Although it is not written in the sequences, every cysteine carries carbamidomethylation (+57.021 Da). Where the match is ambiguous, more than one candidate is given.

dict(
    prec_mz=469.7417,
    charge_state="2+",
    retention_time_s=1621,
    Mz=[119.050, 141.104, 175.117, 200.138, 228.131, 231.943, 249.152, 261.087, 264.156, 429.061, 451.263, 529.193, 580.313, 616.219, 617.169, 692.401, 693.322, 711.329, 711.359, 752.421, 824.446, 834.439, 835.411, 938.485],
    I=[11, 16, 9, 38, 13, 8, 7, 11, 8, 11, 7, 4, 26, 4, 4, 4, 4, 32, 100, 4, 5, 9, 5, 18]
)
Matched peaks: 175.117 = y1 +R | 451.263 = y3 +YL | 580.313 = y4 +E | 711.359 = y5 +M | 824.446 = y6 +I | 228.131 = b2 +NI | 200.138 = a2
First choice: NIMEYLR
Chance of being right: 99%
Modified residues: none
Elemental formula: C41H67N11O12S
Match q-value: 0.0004
Species: Mus musculus

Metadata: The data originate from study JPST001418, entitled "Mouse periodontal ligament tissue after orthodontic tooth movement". The sample comes from Mus musculus. Sample details: strain: C57BL/6J; material: periodontal ligament, mesial side (compression); treatment: orthodontic tooth movement (Ni-Ti coil spring, 25 gf); time: 14 days. Cleavage enzyme: trypsin. Mass spectrometer: TripleTOF 5600.